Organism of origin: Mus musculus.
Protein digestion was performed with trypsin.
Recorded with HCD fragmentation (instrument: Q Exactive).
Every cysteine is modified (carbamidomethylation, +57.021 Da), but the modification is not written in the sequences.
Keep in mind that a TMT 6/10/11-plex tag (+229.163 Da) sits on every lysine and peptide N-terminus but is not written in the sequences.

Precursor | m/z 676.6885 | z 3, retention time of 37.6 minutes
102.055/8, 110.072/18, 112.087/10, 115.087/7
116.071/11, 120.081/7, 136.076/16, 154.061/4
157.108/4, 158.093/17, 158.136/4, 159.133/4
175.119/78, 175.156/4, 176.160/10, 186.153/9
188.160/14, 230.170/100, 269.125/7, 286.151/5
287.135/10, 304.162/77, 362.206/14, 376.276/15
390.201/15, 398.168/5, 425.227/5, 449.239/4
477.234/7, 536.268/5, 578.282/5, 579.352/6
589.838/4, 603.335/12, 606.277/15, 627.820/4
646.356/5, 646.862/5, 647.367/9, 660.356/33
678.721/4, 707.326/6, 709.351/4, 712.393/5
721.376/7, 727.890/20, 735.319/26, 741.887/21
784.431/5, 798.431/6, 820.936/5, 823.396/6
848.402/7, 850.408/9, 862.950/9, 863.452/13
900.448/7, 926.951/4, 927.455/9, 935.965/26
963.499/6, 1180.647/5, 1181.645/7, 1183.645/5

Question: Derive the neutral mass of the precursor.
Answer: 2027.044 Da, where the mass equals 3 times (m/z − 1.00728).

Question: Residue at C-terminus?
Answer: Arginine, symbol R.

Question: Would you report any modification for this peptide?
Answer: No, none to report.

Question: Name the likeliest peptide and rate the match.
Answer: CSEEIKNYIEER
Match probability: 99%
Not ruled out: none close

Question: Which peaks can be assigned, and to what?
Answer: 102.055 is Imm-E, 112.087 is Imm-R-NH3, 136.076 is Imm-Y, 157.108 is y1-H2O, 158.093 is y1-NH3, 175.119 is y1, 230.170 is cleaved tag, 286.151 is y2-H2O, 287.135 is y2-NH3, 304.162 is y2, 362.206 is a1, 390.201 is b1, 449.239 is a2, 477.234 is b2, 578.282 is a3, 603.335 is b6++, 606.277 is b3, 647.367 is y8++, 660.356 is b7++, 707.326 is a4, 709.351 is y5, 735.319 is b4, 741.887 is b8++, 798.431 is b9++, 823.396 is y6, 848.402 is b5, 862.950 is b10++, 863.452 is b10++ iso1, 1180.647 is y7

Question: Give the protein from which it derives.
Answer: Guanine nucleotide-binding protein G(I)/G(S)/G(O) subunit gamma-11 (Gng11, P61953), residues 36 to 47.

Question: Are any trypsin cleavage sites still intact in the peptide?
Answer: Missed after K6; count 1.